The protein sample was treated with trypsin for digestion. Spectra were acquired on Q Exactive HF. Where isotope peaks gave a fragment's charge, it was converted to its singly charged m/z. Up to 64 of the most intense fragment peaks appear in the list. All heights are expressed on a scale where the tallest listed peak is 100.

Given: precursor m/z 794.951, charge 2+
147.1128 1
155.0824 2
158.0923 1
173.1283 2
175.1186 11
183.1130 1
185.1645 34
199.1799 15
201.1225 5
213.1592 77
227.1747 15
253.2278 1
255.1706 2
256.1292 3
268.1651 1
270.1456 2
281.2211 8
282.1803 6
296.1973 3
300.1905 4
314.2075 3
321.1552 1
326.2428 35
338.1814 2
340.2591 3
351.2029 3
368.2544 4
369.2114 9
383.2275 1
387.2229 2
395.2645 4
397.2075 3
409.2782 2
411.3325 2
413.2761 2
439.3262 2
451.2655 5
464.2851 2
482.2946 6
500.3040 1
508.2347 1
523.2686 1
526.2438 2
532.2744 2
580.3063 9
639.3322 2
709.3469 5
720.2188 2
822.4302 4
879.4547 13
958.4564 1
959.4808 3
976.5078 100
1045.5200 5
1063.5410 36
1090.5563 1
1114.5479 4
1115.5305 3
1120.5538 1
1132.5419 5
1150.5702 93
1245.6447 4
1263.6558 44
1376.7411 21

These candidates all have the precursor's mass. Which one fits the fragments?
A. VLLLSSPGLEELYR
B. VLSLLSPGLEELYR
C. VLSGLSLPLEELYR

(A)

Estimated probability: 0.99
Fragment matches: 175.1186 y1; 338.1814 y2; 451.2655 y3; 580.3063 y4; 709.3469 y5; 822.4302 y6; 879.4547 y7; 976.5078 y8; 1063.5410 y9; 532.2744 y9++; 1150.5702 y10; 1263.6558 y11; 1376.7411 y12; 213.1592 b2; 326.2428 b3; 439.3262 b4; 158.0923 y1-NH3; 321.1552 y2-NH3; 959.4808 y8-NH3; 1045.5200 y9-H2O; 523.2686 y9-H2O++; 1245.6447 y11-H2O; 185.1645 a2; 411.3325 a4; 155.0824 int PG; 173.1283 int LS-CO; 183.1130 int LS-H2O; 199.1799 int LL-CO; 201.1225 int LS; 227.1747 int LL; 268.1651 int PGL; 296.1973 int LLS-H2O; 314.2075 int LLS; 340.2591 int LLL; 397.2075 int PGLE; 639.3322 int PGLEEL